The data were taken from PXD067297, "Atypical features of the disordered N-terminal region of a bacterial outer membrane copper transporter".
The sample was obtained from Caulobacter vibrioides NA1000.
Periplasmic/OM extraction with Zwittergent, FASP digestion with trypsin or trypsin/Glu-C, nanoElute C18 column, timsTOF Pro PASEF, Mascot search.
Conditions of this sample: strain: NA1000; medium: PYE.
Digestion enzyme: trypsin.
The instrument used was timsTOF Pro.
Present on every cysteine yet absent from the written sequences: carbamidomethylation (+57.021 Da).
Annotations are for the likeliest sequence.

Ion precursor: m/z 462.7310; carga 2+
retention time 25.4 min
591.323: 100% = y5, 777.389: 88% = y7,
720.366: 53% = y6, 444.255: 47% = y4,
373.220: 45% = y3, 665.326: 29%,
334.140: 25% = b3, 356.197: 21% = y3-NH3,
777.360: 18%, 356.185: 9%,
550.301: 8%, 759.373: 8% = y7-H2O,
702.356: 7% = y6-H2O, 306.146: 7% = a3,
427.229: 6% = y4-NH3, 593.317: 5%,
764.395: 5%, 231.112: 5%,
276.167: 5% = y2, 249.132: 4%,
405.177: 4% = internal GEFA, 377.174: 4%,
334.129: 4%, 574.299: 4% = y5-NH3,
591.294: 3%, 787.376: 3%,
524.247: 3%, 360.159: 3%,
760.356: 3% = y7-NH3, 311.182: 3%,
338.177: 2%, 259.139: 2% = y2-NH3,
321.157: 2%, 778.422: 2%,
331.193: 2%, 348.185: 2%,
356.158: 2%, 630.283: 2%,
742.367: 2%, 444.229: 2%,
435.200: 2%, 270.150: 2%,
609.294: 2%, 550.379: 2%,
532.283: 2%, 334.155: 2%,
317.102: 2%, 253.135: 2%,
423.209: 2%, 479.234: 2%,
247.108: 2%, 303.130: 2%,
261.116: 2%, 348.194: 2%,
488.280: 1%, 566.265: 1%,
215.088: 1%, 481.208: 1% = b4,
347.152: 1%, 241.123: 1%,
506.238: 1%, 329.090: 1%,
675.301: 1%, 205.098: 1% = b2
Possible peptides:
- FGEFAPTR: very strong
Modified residues: none
Formula: C43H61N11O12
Monoisotopic mass: 923.4501 Da
Precursor error: -2.9 ppm
Matched intensity: 72%
Backbone bonds with an ion: 6 of 7
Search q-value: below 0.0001
Protein match: Small ribosomal subunit protein uS19 (rpsS, B8H4D8)
Protein positions: 71-78
Taxon: Caulobacter vibrioides
Order taken from the database: T7-R8